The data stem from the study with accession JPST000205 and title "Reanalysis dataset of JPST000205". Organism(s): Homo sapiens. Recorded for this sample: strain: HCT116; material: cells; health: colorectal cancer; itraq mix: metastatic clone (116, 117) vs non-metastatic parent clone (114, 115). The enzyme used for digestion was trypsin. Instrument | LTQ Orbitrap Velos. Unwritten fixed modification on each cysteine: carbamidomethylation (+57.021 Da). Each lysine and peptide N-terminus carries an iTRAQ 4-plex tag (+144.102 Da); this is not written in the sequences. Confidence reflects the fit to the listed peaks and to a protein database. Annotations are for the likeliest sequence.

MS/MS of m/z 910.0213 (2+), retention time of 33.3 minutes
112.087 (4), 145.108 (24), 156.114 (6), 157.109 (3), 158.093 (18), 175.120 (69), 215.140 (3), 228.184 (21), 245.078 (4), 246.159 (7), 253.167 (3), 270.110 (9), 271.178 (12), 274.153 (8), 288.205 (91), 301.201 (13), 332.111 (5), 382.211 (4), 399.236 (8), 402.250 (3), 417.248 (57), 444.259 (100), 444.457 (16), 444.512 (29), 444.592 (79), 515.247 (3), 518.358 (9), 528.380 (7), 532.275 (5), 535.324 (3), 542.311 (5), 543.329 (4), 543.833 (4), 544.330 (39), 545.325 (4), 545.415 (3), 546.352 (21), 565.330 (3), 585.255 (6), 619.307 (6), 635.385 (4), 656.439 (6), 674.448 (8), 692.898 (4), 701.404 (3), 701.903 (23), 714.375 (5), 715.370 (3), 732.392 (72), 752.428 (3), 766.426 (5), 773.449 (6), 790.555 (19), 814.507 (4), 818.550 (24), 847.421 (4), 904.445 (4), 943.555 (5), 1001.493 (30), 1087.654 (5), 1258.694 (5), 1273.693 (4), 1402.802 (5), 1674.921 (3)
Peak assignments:
175.120: y_1 +R
288.205: y_2 +L
417.248: y_3 +E
532.275: y_4 +D
619.307: y_5 +S
732.392: y_6 +L
847.421: y_7 +D
904.445: y_8 +G
1001.493: y_9 +P
1273.693: y_10 +K
773.449: y_11^2 +K
274.153: b_1 +E
546.352: b_2 +K
818.550: b_3 +K
1087.654: b_6 +PGD
544.330: b_6^2
1402.802: b_9 +LSD
701.903: b_9^2
766.426: b_10^2 +E
157.109: y_1-18
158.093: y_1-17
271.178: y_2-17
399.236: y_3-18
515.247: y_4-17
714.375: y_6-18
715.370: y_6-17
535.324: b_6-18^2
635.385: b_8-18^2
692.898: b_9-18^2
246.159: a_1
518.358: a_2
790.555: a_3
245.078: int(DE)
270.110: int(PGD)
332.111: int(SDE)
542.311: int(KPGD)
585.255: int(PGDLSD)
112.087: immonium R-17
145.108: tag ion
Sequence: EKKPGDLSDELR
Confidence: confident
Other possibilities: n/a
Molecular formula: C70[13C]9H135N20[15N]3O25
Monoisotopic mass: 1818.0212 Da
Error: +3.7 ppm
Intensity explained: 65%
Cleavages seen: 11 of 11
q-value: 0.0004
Organism: Homo sapiens
Precursor neutral mass: 1818.028 Da